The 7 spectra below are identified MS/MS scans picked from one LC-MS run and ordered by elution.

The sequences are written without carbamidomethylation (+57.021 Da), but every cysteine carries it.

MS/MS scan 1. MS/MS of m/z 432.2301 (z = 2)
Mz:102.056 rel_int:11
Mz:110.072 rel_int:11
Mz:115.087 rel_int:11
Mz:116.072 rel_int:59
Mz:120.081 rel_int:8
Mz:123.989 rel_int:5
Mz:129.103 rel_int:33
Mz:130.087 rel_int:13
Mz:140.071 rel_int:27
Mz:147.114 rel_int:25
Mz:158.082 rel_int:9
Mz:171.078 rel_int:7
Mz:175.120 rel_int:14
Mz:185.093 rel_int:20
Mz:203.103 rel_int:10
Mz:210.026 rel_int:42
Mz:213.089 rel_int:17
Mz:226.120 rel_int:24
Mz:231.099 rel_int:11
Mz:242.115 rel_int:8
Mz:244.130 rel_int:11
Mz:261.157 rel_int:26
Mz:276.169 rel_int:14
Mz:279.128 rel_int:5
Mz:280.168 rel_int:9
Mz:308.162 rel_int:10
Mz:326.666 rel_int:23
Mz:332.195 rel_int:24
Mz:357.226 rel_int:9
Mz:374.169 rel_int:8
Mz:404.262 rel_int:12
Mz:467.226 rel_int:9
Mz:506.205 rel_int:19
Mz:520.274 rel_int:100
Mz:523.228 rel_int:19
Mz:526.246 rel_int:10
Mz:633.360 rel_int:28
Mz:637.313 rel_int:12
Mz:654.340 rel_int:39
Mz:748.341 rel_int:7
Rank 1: ETISTANK
Estimated probability: 99%
Fragment assignments:
Mz:102.056 rel_int:11 annotation:a1+
Mz:110.072 rel_int:11 annotation:?
Mz:115.087 rel_int:11 annotation:?
Mz:116.072 rel_int:59 annotation:?
Mz:120.081 rel_int:8 annotation:?
Mz:123.989 rel_int:5 annotation:?
Mz:129.103 rel_int:33 annotation:y1-H2O+
Mz:130.087 rel_int:13 annotation:y1-NH3+
Mz:140.071 rel_int:27 annotation:?
Mz:147.114 rel_int:25 annotation:y1+
Mz:158.082 rel_int:9 annotation:?
Mz:171.078 rel_int:7 annotation:?
Mz:175.120 rel_int:14 annotation:?
Mz:185.093 rel_int:20 annotation:?
Mz:203.103 rel_int:10 annotation:a2+
Mz:210.026 rel_int:42 annotation:?
Mz:213.089 rel_int:17 annotation:b2-H2O+
Mz:226.120 rel_int:24 annotation:?
Mz:231.099 rel_int:11 annotation:b2+
Mz:242.115 rel_int:8 annotation:?
Mz:244.130 rel_int:11 annotation:y2-NH3+
Mz:261.157 rel_int:26 annotation:y2+
Mz:276.169 rel_int:14 annotation:?
Mz:279.128 rel_int:5 annotation:?
Mz:280.168 rel_int:9 annotation:?
Mz:308.162 rel_int:10 annotation:?
Mz:326.666 rel_int:23 annotation:?
Mz:332.195 rel_int:24 annotation:y3+
Mz:357.226 rel_int:9 annotation:?
Mz:374.169 rel_int:8 annotation:int(STAN)
Mz:404.262 rel_int:12 annotation:?
Mz:467.226 rel_int:9 annotation:?
Mz:506.205 rel_int:19 annotation:?
Mz:520.274 rel_int:100 annotation:y5+
Mz:523.228 rel_int:19 annotation:?
Mz:526.246 rel_int:10 annotation:?
Mz:633.360 rel_int:28 annotation:y6+
Mz:637.313 rel_int:12 annotation:?
Mz:654.340 rel_int:39 annotation:?
Mz:748.341 rel_int:7 annotation:?

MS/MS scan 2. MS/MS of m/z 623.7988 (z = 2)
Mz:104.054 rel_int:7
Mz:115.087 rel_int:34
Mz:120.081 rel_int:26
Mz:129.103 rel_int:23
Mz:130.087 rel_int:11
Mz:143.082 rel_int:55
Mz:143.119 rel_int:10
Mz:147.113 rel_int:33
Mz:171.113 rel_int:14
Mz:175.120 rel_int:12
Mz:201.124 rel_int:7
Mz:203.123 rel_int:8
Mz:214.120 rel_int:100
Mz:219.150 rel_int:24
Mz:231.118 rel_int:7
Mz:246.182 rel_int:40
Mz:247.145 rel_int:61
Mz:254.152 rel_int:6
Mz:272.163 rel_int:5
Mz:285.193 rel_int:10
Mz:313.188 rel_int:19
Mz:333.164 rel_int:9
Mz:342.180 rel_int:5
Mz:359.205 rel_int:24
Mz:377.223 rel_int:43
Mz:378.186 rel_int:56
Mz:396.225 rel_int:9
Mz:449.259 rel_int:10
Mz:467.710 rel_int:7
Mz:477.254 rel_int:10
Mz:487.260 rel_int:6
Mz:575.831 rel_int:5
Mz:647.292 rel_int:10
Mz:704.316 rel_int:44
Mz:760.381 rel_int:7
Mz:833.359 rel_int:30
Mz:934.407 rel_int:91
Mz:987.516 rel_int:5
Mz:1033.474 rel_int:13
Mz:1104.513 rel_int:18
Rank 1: (carb)-VAVTEGCQPSR
Estimated probability: 99%
Fragment assignments:
Mz:104.054 rel_int:7 annotation:?
Mz:115.087 rel_int:34 annotation:a1+
Mz:120.081 rel_int:26 annotation:?
Mz:129.103 rel_int:23 annotation:?
Mz:130.087 rel_int:11 annotation:?
Mz:143.082 rel_int:55 annotation:b1+
Mz:143.119 rel_int:10 annotation:int(AV-CO)
Mz:147.113 rel_int:33 annotation:?
Mz:171.113 rel_int:14 annotation:int(AV)
Mz:175.120 rel_int:12 annotation:y1+
Mz:201.124 rel_int:7 annotation:int(VT)
Mz:203.123 rel_int:8 annotation:?
Mz:214.120 rel_int:100 annotation:b2+
Mz:219.150 rel_int:24 annotation:?
Mz:231.118 rel_int:7 annotation:?
Mz:246.182 rel_int:40 annotation:?
Mz:247.145 rel_int:61 annotation:?
Mz:254.152 rel_int:6 annotation:int(AVT-H2O)
Mz:272.163 rel_int:5 annotation:int(AVT)
Mz:285.193 rel_int:10 annotation:a3+
Mz:313.188 rel_int:19 annotation:b3+
Mz:333.164 rel_int:9 annotation:?
Mz:342.180 rel_int:5 annotation:y3-NH3+
Mz:359.205 rel_int:24 annotation:y3+
Mz:377.223 rel_int:43 annotation:?
Mz:378.186 rel_int:56 annotation:?
Mz:396.225 rel_int:9 annotation:b4-H2O+
Mz:449.259 rel_int:10 annotation:?
Mz:467.710 rel_int:7 annotation:y8++
Mz:477.254 rel_int:10 annotation:?
Mz:487.260 rel_int:6 annotation:y4+
Mz:575.831 rel_int:5 annotation:?
Mz:647.292 rel_int:10 annotation:y5+
Mz:704.316 rel_int:44 annotation:y6+
Mz:760.381 rel_int:7 annotation:?
Mz:833.359 rel_int:30 annotation:y7+
Mz:934.407 rel_int:91 annotation:y8+
Mz:987.516 rel_int:5 annotation:?
Mz:1033.474 rel_int:13 annotation:y9+
Mz:1104.513 rel_int:18 annotation:y10+

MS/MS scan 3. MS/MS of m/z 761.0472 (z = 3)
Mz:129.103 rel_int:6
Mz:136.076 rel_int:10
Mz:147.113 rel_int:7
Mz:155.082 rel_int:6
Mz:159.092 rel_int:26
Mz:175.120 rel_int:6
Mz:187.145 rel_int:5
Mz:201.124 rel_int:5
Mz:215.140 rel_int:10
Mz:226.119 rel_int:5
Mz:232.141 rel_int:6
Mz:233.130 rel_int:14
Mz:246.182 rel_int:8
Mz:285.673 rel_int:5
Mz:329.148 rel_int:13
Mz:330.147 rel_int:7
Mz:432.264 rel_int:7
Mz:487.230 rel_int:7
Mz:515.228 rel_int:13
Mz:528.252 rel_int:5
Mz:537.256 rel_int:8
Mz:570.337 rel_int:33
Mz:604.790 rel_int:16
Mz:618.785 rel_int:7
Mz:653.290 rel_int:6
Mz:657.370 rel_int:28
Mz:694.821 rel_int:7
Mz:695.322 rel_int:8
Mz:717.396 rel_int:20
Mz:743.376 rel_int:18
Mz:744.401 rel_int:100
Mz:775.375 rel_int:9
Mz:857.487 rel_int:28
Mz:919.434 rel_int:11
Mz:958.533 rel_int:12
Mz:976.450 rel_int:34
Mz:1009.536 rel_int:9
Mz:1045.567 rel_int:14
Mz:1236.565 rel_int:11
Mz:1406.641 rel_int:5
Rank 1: ELNRFDGSGPYSTLSSPQLGR
Estimated probability: 99%
Fragment assignments:
Mz:129.103 rel_int:6 annotation:?
Mz:136.076 rel_int:10 annotation:Y immonium
Mz:147.113 rel_int:7 annotation:?
Mz:155.082 rel_int:6 annotation:int(GP)
Mz:159.092 rel_int:26 annotation:?
Mz:175.120 rel_int:6 annotation:y1+
Mz:187.145 rel_int:5 annotation:?
Mz:201.124 rel_int:5 annotation:int(LS)
Mz:215.140 rel_int:10 annotation:a2+
Mz:226.119 rel_int:5 annotation:int(PQ)
Mz:232.141 rel_int:6 annotation:y2+
Mz:233.130 rel_int:14 annotation:?
Mz:246.182 rel_int:8 annotation:?
Mz:285.673 rel_int:5 annotation:y5++
Mz:329.148 rel_int:13 annotation:?
Mz:330.147 rel_int:7 annotation:?
Mz:432.264 rel_int:7 annotation:?
Mz:487.230 rel_int:7 annotation:?
Mz:515.228 rel_int:13 annotation:?
Mz:528.252 rel_int:5 annotation:b10-H2O++
Mz:537.256 rel_int:8 annotation:b10++
Mz:570.337 rel_int:33 annotation:y5+
Mz:604.790 rel_int:16 annotation:?
Mz:618.785 rel_int:7 annotation:b11++
Mz:653.290 rel_int:6 annotation:?
Mz:657.370 rel_int:28 annotation:y6+
Mz:694.821 rel_int:7 annotation:?
Mz:695.322 rel_int:8 annotation:?
Mz:717.396 rel_int:20 annotation:?
Mz:743.376 rel_int:18 annotation:?
Mz:744.401 rel_int:100 annotation:y7+
Mz:775.375 rel_int:9 annotation:b6+
Mz:857.487 rel_int:28 annotation:y8+
Mz:919.434 rel_int:11 annotation:b8+
Mz:958.533 rel_int:12 annotation:y9+
Mz:976.450 rel_int:34 annotation:b9+
Mz:1009.536 rel_int:9 annotation:?
Mz:1045.567 rel_int:14 annotation:y10+
Mz:1236.565 rel_int:11 annotation:b11+
Mz:1406.641 rel_int:5 annotation:b13-H2O+

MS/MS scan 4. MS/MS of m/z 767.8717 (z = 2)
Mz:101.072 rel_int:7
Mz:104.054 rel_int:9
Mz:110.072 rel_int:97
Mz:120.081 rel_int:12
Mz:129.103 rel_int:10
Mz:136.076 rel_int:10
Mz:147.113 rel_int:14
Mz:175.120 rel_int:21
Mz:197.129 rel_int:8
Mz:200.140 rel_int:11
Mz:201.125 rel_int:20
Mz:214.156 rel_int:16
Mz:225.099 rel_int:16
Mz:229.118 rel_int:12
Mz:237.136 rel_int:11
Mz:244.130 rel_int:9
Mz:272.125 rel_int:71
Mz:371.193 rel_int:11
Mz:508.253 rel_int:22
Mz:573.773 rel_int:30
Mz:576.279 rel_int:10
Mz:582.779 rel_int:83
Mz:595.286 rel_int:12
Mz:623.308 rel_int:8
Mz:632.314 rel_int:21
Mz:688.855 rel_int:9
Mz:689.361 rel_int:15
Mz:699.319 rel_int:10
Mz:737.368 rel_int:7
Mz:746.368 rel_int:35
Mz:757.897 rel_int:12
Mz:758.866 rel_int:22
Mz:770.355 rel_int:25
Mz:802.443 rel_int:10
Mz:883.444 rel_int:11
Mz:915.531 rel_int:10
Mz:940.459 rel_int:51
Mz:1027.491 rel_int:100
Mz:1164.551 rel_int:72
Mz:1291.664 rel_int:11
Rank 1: (carb)-DIVHSGLAYTMER
Estimated probability: 99%
Fragment assignments:
Mz:101.072 rel_int:7 annotation:?
Mz:104.054 rel_int:9 annotation:M immonium
Mz:110.072 rel_int:97 annotation:H immonium
Mz:120.081 rel_int:12 annotation:?
Mz:129.103 rel_int:10 annotation:?
Mz:136.076 rel_int:10 annotation:Y immonium
Mz:147.113 rel_int:14 annotation:?
Mz:175.120 rel_int:21 annotation:y1+
Mz:197.129 rel_int:8 annotation:?
Mz:200.140 rel_int:11 annotation:?
Mz:201.125 rel_int:20 annotation:?
Mz:214.156 rel_int:16 annotation:?
Mz:225.099 rel_int:16 annotation:int(HS)
Mz:229.118 rel_int:12 annotation:?
Mz:237.136 rel_int:11 annotation:int(VH)
Mz:244.130 rel_int:9 annotation:a2+
Mz:272.125 rel_int:71 annotation:b2+
Mz:371.193 rel_int:11 annotation:b3+
Mz:508.253 rel_int:22 annotation:b4+
Mz:573.773 rel_int:30 annotation:y10-H2O++
Mz:576.279 rel_int:10 annotation:?
Mz:582.779 rel_int:83 annotation:y10++
Mz:595.286 rel_int:12 annotation:b5+
Mz:623.308 rel_int:8 annotation:y11-H2O++
Mz:632.314 rel_int:21 annotation:y11++
Mz:688.855 rel_int:9 annotation:y12++
Mz:689.361 rel_int:15 annotation:y12++ isotope
Mz:699.319 rel_int:10 annotation:y5+
Mz:737.368 rel_int:7 annotation:?
Mz:746.368 rel_int:35 annotation:?
Mz:757.897 rel_int:12 annotation:?
Mz:758.866 rel_int:22 annotation:parent-H2O++
Mz:770.355 rel_int:25 annotation:y6+
Mz:802.443 rel_int:10 annotation:?
Mz:883.444 rel_int:11 annotation:y7+
Mz:915.531 rel_int:10 annotation:?
Mz:940.459 rel_int:51 annotation:y8+
Mz:1027.491 rel_int:100 annotation:y9+
Mz:1164.551 rel_int:72 annotation:y10+
Mz:1291.664 rel_int:11 annotation:?

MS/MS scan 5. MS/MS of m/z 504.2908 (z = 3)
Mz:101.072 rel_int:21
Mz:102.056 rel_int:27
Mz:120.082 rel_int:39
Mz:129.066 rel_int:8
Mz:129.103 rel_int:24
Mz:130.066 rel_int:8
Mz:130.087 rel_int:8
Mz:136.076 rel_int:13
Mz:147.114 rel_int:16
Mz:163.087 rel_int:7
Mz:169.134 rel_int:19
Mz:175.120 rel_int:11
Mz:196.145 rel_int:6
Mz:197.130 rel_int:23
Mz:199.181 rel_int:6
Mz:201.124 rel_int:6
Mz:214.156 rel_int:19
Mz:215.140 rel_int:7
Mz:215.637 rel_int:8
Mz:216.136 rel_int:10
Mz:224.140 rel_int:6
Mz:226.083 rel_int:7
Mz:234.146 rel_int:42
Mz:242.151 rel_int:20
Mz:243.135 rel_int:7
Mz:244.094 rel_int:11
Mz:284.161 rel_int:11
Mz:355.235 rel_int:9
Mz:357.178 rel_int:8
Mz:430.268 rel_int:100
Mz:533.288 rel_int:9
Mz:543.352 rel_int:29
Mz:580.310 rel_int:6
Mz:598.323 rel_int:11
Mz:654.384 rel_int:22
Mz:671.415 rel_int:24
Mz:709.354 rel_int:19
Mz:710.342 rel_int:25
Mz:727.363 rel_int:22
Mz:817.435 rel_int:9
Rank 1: QILENELQIPVSK
Estimated probability: 99%
Fragment assignments:
Mz:101.072 rel_int:21 annotation:a1+
Mz:102.056 rel_int:27 annotation:E immonium
Mz:120.082 rel_int:39 annotation:?
Mz:129.066 rel_int:8 annotation:?
Mz:129.103 rel_int:24 annotation:y1-H2O+
Mz:130.066 rel_int:8 annotation:?
Mz:130.087 rel_int:8 annotation:y1-NH3+
Mz:136.076 rel_int:13 annotation:?
Mz:147.114 rel_int:16 annotation:y1+
Mz:163.087 rel_int:7 annotation:?
Mz:169.134 rel_int:19 annotation:int(PV-CO)
Mz:175.120 rel_int:11 annotation:?
Mz:196.145 rel_int:6 annotation:?
Mz:197.130 rel_int:23 annotation:int(PV)
Mz:199.181 rel_int:6 annotation:?
Mz:201.124 rel_int:6 annotation:?
Mz:214.156 rel_int:19 annotation:a2+
Mz:215.140 rel_int:7 annotation:int(LE-CO)
Mz:215.637 rel_int:8 annotation:y4++
Mz:216.136 rel_int:10 annotation:y2-H2O+
Mz:224.140 rel_int:6 annotation:b2-H2O+
Mz:226.083 rel_int:7 annotation:int(EN-H2O)
Mz:234.146 rel_int:42 annotation:y2+
Mz:242.151 rel_int:20 annotation:b2+
Mz:243.135 rel_int:7 annotation:int(LE)
Mz:244.094 rel_int:11 annotation:int(EN)
Mz:284.161 rel_int:11 annotation:int(PVS)
Mz:355.235 rel_int:9 annotation:b3+
Mz:357.178 rel_int:8 annotation:int(LEN)
Mz:430.268 rel_int:100 annotation:y4+
Mz:533.288 rel_int:9 annotation:?
Mz:543.352 rel_int:29 annotation:y5+
Mz:580.310 rel_int:6 annotation:b5-H2O+
Mz:598.323 rel_int:11 annotation:b5+
Mz:654.384 rel_int:22 annotation:y6-NH3+
Mz:671.415 rel_int:24 annotation:y6+
Mz:709.354 rel_int:19 annotation:b6-H2O+
Mz:710.342 rel_int:25 annotation:b6-NH3+
Mz:727.363 rel_int:22 annotation:b6+
Mz:817.435 rel_int:9 annotation:?

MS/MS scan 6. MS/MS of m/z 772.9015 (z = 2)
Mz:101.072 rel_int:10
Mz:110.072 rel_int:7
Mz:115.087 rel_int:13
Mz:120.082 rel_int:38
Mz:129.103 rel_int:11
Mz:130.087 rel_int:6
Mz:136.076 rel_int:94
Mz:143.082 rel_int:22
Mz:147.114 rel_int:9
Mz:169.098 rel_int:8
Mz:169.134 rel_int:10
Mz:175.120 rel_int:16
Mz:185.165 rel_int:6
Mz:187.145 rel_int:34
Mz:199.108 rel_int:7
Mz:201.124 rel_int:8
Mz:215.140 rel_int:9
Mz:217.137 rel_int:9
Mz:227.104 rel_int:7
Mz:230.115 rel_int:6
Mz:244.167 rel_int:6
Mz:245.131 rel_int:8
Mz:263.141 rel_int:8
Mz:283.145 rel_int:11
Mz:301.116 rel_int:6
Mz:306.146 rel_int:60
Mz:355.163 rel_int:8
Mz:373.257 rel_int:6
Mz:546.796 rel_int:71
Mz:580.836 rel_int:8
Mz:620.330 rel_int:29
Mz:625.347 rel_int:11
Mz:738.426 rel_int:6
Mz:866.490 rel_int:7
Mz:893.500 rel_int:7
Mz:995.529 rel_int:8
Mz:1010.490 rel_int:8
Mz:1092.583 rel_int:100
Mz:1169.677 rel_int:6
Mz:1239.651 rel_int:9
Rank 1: (carb)-VYFPEQIHDVVR
Estimated probability: 99%
Fragment assignments:
Mz:101.072 rel_int:10 annotation:Q immonium
Mz:110.072 rel_int:7 annotation:H immonium
Mz:115.087 rel_int:13 annotation:a1+
Mz:120.082 rel_int:38 annotation:F immonium
Mz:129.103 rel_int:11 annotation:?
Mz:130.087 rel_int:6 annotation:?
Mz:136.076 rel_int:94 annotation:Y immonium
Mz:143.082 rel_int:22 annotation:b1+
Mz:147.114 rel_int:9 annotation:?
Mz:169.098 rel_int:8 annotation:?
Mz:169.134 rel_int:10 annotation:?
Mz:175.120 rel_int:16 annotation:y1+
Mz:185.165 rel_int:6 annotation:?
Mz:187.145 rel_int:34 annotation:?
Mz:199.108 rel_int:7 annotation:int(PE-CO)
Mz:201.124 rel_int:8 annotation:?
Mz:215.140 rel_int:9 annotation:?
Mz:217.137 rel_int:9 annotation:?
Mz:227.104 rel_int:7 annotation:int(PE)
Mz:230.115 rel_int:6 annotation:?
Mz:244.167 rel_int:6 annotation:?
Mz:245.131 rel_int:8 annotation:int(FP)
Mz:263.141 rel_int:8 annotation:?
Mz:283.145 rel_int:11 annotation:?
Mz:301.116 rel_int:6 annotation:?
Mz:306.146 rel_int:60 annotation:b2+
Mz:355.163 rel_int:8 annotation:int(PEQ)
Mz:373.257 rel_int:6 annotation:y3+
Mz:546.796 rel_int:71 annotation:y9++
Mz:580.836 rel_int:8 annotation:?
Mz:620.330 rel_int:29 annotation:y10++
Mz:625.347 rel_int:11 annotation:y5+
Mz:738.426 rel_int:6 annotation:y6+
Mz:866.490 rel_int:7 annotation:y7+
Mz:893.500 rel_int:7 annotation:?
Mz:995.529 rel_int:8 annotation:y8+
Mz:1010.490 rel_int:8 annotation:?
Mz:1092.583 rel_int:100 annotation:y9+
Mz:1169.677 rel_int:6 annotation:?
Mz:1239.651 rel_int:9 annotation:y10+

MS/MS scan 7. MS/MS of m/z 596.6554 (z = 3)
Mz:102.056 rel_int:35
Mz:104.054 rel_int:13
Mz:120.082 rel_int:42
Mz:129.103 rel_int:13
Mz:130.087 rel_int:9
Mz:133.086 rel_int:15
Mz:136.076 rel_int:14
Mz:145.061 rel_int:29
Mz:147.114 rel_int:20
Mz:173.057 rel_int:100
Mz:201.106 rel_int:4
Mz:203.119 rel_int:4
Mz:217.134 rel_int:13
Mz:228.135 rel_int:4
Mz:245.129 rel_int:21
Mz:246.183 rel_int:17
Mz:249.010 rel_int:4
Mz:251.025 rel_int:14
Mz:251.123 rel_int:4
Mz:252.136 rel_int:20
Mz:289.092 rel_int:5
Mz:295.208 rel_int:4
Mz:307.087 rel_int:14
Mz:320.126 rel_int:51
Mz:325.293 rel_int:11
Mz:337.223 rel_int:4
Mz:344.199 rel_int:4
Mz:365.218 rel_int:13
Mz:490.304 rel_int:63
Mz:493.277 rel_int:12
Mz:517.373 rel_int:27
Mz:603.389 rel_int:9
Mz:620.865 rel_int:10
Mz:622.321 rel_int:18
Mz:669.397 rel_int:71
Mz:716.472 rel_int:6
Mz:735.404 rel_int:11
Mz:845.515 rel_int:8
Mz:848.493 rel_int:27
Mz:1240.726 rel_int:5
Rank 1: (carb)-EFMPPGLQELIPFVK
Estimated probability: 99%
Fragment assignments:
Mz:102.056 rel_int:35 annotation:E immonium
Mz:104.054 rel_int:13 annotation:M immonium
Mz:120.082 rel_int:42 annotation:F immonium
Mz:129.103 rel_int:13 annotation:y1-H2O+
Mz:130.087 rel_int:9 annotation:y1-NH3+
Mz:133.086 rel_int:15 annotation:?
Mz:136.076 rel_int:14 annotation:?
Mz:145.061 rel_int:29 annotation:a1+
Mz:147.114 rel_int:20 annotation:y1+
Mz:173.057 rel_int:100 annotation:b1+
Mz:201.106 rel_int:4 annotation:?
Mz:203.119 rel_int:4 annotation:?
Mz:217.134 rel_int:13 annotation:int(PF-CO)
Mz:228.135 rel_int:4 annotation:?
Mz:245.129 rel_int:21 annotation:int(PF)
Mz:246.183 rel_int:17 annotation:y2+
Mz:249.010 rel_int:4 annotation:?
Mz:251.025 rel_int:14 annotation:?
Mz:251.123 rel_int:4 annotation:?
Mz:252.136 rel_int:20 annotation:int(PPG)
Mz:289.092 rel_int:5 annotation:?
Mz:295.208 rel_int:4 annotation:?
Mz:307.087 rel_int:14 annotation:?
Mz:320.126 rel_int:51 annotation:b2+
Mz:325.293 rel_int:11 annotation:?
Mz:337.223 rel_int:4 annotation:?
Mz:344.199 rel_int:4 annotation:int(PFV)
Mz:365.218 rel_int:13 annotation:int(PPGL)
Mz:490.304 rel_int:63 annotation:y4+
Mz:493.277 rel_int:12 annotation:int(PPGLQ)
Mz:517.373 rel_int:27 annotation:?
Mz:603.389 rel_int:9 annotation:y5+
Mz:620.865 rel_int:10 annotation:y11++
Mz:622.321 rel_int:18 annotation:int(PPGLQE)
Mz:669.397 rel_int:71 annotation:y12++
Mz:716.472 rel_int:6 annotation:y6+
Mz:735.404 rel_int:11 annotation:?
Mz:845.515 rel_int:8 annotation:y7+
Mz:848.493 rel_int:27 annotation:?
Mz:1240.726 rel_int:5 annotation:y11+

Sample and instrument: Taxon: Homo sapiens. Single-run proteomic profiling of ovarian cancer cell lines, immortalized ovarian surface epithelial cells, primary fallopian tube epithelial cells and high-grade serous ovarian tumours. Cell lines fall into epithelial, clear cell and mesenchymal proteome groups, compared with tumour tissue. Recorded for this sample: material: cell line; strain: TYKNU. The enzyme used for digestion was trypsin. Fragmentation | HCD.